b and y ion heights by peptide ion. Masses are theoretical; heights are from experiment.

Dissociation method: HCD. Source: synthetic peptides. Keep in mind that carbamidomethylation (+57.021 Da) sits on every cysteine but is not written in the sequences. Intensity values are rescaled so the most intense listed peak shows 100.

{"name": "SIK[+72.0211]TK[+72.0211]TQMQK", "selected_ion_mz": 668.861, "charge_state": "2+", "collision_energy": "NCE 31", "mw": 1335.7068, "peaks": {"147.11": [66, "y1"], "201.12": [42, "b2"], "275.17": [27, "y2"], "401.24": [41, "b3"], "406.21": [28, "y3"], "466.26": [8, "b7 2+"], "502.29": [24, "b4"], "534.27": [25, "y4"], "568.80": [42, "y8 2+"], "595.81": [2, "b9 2+"], "635.32": [45, "y5"], "803.45": [2, "b6"], "835.43": [35, "y6"], "936.48": [100, "y7"], "1062.55": [2, "b8"], "1136.60": [74, "y8"]}}

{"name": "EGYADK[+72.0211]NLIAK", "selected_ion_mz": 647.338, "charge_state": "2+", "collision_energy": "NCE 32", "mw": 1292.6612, "peaks": {"147.11": [38, "y1"], "187.07": [38, "b2"], "218.15": [100, "y2"], "331.23": [46, "y3"], "350.13": [19, "b3"], "379.74": [6, "y6 2+"], "421.17": [1, "b4"], "437.26": [14, "y7 2+"], "444.32": [20, "y4"], "472.77": [3, "y8 2+"], "554.31": [8, "y9 2+"], "558.36": [38, "y5"], "736.31": [1, "b6"], "758.48": [43, "y6"], "850.36": [8, "b7"], "873.50": [73, "y7"], "944.54": [91, "y8"], "963.44": [2, "b8"], "1076.53": [1, "b9"], "1107.60": [13, "y9"], "1147.56": [1, "b10"], "1164.63": [3, "y10"]}}

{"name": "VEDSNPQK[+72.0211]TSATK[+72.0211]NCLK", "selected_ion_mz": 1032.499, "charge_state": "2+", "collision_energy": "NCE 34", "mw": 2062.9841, "peaks": {"147.11": [33, "y1"], "229.12": [100, "b2"], "260.20": [21, "y2"], "344.15": [72, "b3"], "431.18": [20, "b4"], "545.22": [29, "b5"]}}

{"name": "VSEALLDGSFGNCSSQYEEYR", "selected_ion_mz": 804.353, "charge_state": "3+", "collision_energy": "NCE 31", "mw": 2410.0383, "peaks": {"175.12": [100, "y1"], "187.11": [53, "b2"], "316.15": [36, "b3"], "338.18": [39, "y2"], "387.19": [39, "b4"], "467.22": [42, "y3"], "487.71": [6, "y7 2+"], "500.27": [27, "b5"], "596.27": [83, "y4"], "611.25": [8, "y9 2+"], "668.27": [11, "y10 2+"], "696.78": [6, "y11 2+"], "728.38": [15, "b7"], "759.33": [80, "y5"], "770.31": [12, "y12 2+"], "785.40": [12, "b8"], "872.44": [16, "b9"], "887.39": [30, "y6"], "974.42": [78, "y7"], "1048.45": [6, "y18 2+"], "1061.45": [61, "y8"], "1221.48": [18, "y9"], "1335.53": [6, "y10"], "1392.55": [22, "y11"], "1539.62": [2, "y12"], "1683.67": [4, "y14"], "1798.70": [2, "y15"]}}

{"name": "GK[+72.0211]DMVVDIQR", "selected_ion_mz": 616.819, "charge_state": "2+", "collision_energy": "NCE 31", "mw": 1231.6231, "peaks": {"175.12": [23, "y1"], "258.14": [55, "b2"], "303.18": [14, "y2"], "315.68": [1, "y5 2+"], "365.22": [1, "y6 2+"], "373.17": [80, "b3"], "416.26": [33, "y3"], "504.21": [9, "b4"], "531.29": [35, "y4"], "588.31": [2, "y9 2+"], "603.28": [6, "b5"], "630.36": [66, "y5"], "702.35": [1, "b6"], "729.43": [47, "y6"], "860.47": [44, "y7"], "975.49": [100, "y8"], "1175.61": [1, "y9"]}}

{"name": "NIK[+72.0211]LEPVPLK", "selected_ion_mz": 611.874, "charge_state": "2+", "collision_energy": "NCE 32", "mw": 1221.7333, "peaks": {"147.11": [33, "y1"], "228.13": [35, "b2"], "260.20": [9, "y2"], "357.25": [100, "y3"], "398.25": [1, "y7 2+"], "428.25": [55, "b3"], "456.32": [2, "y4"], "498.31": [3, "y8 2+"], "541.33": [3, "b4"], "553.37": [48, "y5"], "554.85": [9, "y9 2+"], "670.38": [3, "b5"], "682.41": [16, "y6"], "795.50": [60, "y7"], "866.50": [3, "b7"], "995.61": [76, "y8"]}}

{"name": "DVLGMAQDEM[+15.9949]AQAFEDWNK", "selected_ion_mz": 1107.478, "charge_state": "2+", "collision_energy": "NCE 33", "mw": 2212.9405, "peaks": {"147.11": [20, "y1"], "215.10": [87, "b2"], "261.16": [57, "y2"], "328.19": [31, "b3"], "385.21": [100, "b4"], "447.24": [54, "y3"], "562.26": [57, "y4"], "587.29": [19, "b6"], "691.30": [46, "y5"], "838.37": [54, "y6"], "909.41": [66, "y7"], "1037.47": [30, "y8"]}}

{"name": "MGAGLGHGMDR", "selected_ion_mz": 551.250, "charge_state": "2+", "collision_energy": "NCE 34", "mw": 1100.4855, "peaks": {"175.12": [32, "y1"], "189.07": [32, "b2"], "260.11": [12, "b3"], "290.15": [4, "y2"], "308.14": [17, "y5 2+"], "317.13": [14, "b4"], "336.65": [16, "y6 2+"], "393.19": [8, "y7 2+"], "421.19": [5, "y3"], "421.70": [26, "y8 2+"], "430.21": [2, "b5"], "457.22": [19, "y9 2+"], "478.21": [46, "y4"], "485.73": [30, "y10 2+"], "487.23": [1, "b6"], "615.27": [31, "y5"], "624.29": [5, "b7"], "672.29": [100, "y6"], "681.31": [2, "b8"], "785.37": [18, "y7"], "812.35": [1, "b9"], "842.39": [37, "y8"], "913.43": [16, "y9"], "927.38": [3, "b10"], "970.45": [39, "y10"]}}

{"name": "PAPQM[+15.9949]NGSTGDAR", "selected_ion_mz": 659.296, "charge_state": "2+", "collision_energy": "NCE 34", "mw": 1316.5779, "peaks": {"169.10": [14, "b2"], "175.12": [9, "y1"], "246.16": [81, "y2"], "575.25": [100, "y11 2+"], "606.28": [12, "y6"], "610.77": [24, "y12 2+"], "663.31": [20, "y7"], "777.35": [28, "y8"], "924.38": [26, "y9"], "1149.50": [20, "y11"]}}

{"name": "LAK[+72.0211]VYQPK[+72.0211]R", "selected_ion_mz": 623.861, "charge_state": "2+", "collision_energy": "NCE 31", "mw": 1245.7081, "peaks": {"175.12": [68, "y1"], "185.13": [15, "b2"], "375.24": [2, "y2"], "382.21": [2, "y5 2+"], "385.24": [79, "b3"], "431.74": [1, "y6 2+"], "472.29": [64, "y3"], "484.31": [8, "b4"], "531.80": [3, "y7 2+"], "600.35": [30, "y4"], "647.38": [3, "b5"], "763.41": [100, "y5"], "775.43": [1, "b6"], "862.48": [70, "y6"], "1062.59": [26, "y7"], "1133.63": [5, "y8"]}}

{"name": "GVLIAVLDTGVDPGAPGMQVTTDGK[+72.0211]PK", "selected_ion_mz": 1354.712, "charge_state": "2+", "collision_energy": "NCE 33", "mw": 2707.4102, "peaks": {"147.11": [11, "y1"], "157.10": [8, "b2"], "244.17": [29, "y2"], "270.18": [41, "b3"], "383.27": [19, "b4"], "454.30": [52, "b5"], "501.30": [27, "y4"], "553.37": [41, "b6"], "616.33": [13, "y5"], "666.45": [8, "b7"], "717.38": [14, "y6"], "818.43": [23, "y7"], "917.49": [12, "y8"], "1045.55": [7, "y9"], "1330.67": [100, "y12"], "1401.70": [9, "y13"], "1458.73": [10, "y14"], "1555.78": [92, "y15"], "1670.81": [18, "y16"]}}

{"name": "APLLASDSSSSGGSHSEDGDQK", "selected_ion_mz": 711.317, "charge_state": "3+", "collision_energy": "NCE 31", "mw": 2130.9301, "peaks": {"147.11": [26, "y1"], "169.10": [100, "b2"], "275.17": [43, "y2"], "282.18": [90, "b3"], "346.15": [1, "y6 2+"], "390.20": [3, "y3"], "395.27": [35, "b4"], "447.22": [18, "y4"], "458.19": [5, "y8 2+"], "466.30": [17, "b5"], "501.71": [1, "y9 2+"], "530.22": [2, "y10 2+"], "558.73": [1, "y11 2+"], "562.25": [12, "y5"], "602.25": [4, "y12 2+"], "645.76": [10, "y13 2+"], "689.28": [18, "y14 2+"], "691.29": [9, "y6"], "732.80": [26, "y15 2+"], "778.32": [23, "y7"], "785.85": [2, "b17 2+"], "790.31": [28, "y16 2+"], "833.82": [75, "y17 2+"], "869.34": [73, "y18 2+"], "915.38": [9, "y8"], "925.89": [38, "y19 2+"], "929.39": [2, "b20 2+"], "982.43": [21, "y20 2+"], "1002.41": [8, "y9"], "1059.43": [10, "y10"], "1116.46": [21, "y11"], "1130.53": [1, "b13"], "1203.49": [20, "y12"], "1290.52": [5, "y13"], "1377.55": [3, "y14"], "1464.58": [2, "y15"], "1570.70": [1, "b17"], "1579.61": [1, "y16"], "1666.64": [4, "y17"], "1737.68": [1, "y18"]}}

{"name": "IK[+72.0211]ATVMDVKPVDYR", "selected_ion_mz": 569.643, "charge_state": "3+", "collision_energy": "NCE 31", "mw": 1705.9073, "peaks": {"175.12": [21, "y1"], "314.21": [33, "b2"], "325.17": [13, "y5 2+"], "338.18": [100, "y2"], "385.24": [10, "b3"], "389.22": [5, "y6 2+"], "416.22": [5, "b7 2+"], "438.75": [1, "y7 2+"], "453.21": [3, "y3"], "486.29": [8, "b4"], "496.26": [4, "y8 2+"], "552.28": [16, "y4"], "561.78": [9, "y9 2+"], "578.33": [1, "b10 2+"], "585.36": [7, "b5"], "611.32": [5, "y10 2+"], "649.33": [72, "y5"], "661.84": [5, "y11 2+"], "685.37": [1, "b12 2+"], "697.36": [20, "y12 2+"], "777.43": [15, "y6"], "797.42": [10, "y13 2+"], "831.43": [4, "b7"], "876.49": [6, "y7"], "930.50": [1, "b8"], "991.52": [10, "y8"], "1122.56": [10, "y9"], "1221.63": [2, "y10"], "1322.68": [2, "y11"]}}

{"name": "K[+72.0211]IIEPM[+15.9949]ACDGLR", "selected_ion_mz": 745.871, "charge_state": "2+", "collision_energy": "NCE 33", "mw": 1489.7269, "peaks": {"175.12": [61, "y1"], "288.20": [8, "y2"], "345.22": [100, "y3"], "460.25": [16, "y4"], "1031.49": [9, "b8"], "1203.54": [59, "b10"]}}